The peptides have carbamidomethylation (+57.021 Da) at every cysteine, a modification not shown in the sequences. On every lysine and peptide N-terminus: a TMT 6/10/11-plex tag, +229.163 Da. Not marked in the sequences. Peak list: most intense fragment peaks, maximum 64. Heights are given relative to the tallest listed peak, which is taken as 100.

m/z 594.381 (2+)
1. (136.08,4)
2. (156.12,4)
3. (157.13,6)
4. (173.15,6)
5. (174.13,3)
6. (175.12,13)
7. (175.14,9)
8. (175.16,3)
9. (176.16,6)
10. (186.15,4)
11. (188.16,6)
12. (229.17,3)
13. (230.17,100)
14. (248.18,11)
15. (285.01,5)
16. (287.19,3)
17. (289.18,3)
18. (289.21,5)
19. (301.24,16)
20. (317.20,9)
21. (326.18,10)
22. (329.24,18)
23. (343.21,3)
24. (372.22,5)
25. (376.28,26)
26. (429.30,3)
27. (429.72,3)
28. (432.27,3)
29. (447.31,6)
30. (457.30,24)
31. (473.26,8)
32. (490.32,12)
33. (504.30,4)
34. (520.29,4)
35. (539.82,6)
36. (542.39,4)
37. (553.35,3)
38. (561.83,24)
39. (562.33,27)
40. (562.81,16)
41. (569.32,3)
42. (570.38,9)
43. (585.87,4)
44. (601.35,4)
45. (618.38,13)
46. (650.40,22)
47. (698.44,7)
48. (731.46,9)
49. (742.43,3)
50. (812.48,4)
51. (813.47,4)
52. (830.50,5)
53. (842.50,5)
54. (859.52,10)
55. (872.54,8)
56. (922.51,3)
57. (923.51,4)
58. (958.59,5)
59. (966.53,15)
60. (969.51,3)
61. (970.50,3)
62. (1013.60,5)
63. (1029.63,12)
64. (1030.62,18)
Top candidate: VQGALNK 85%
Modified residues: only the fixed ones
Elemental formula: C47[13C]8H96N12[15N]2O14
Calculated monoisotopic mass: 1186.7440 Da
Share of listed intensity explained: 39%
Bonds covered: 4 of 6
Protein: Bile salt export pump (Abcb11, Q9QY30)
Residues: 597-603
Taxon: Mus musculus
Order not shown by the fragments: G3-L5
Fragment ions: 230.17 (whole tag), 376.28 (y1), 457.30 (b2), 329.24 (b1), 301.24 (a1), 490.32 (y2), 859.52 (y6), 731.46 (y5), 698.44 (b5), 842.50 (y6-NH3), 585.87 (p-NH3 2+), 812.48 (b6), 429.30 (a2)

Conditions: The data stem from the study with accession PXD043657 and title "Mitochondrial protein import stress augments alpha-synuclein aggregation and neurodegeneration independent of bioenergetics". This sample is of Mus musculus origin. Sample conditions: material: spinal cord, Triton X-100 insoluble fraction; extract: 0.5% Triton X-100 insoluble fraction. Digest: trypsin. The instrument used was Orbitrap Fusion Lumos.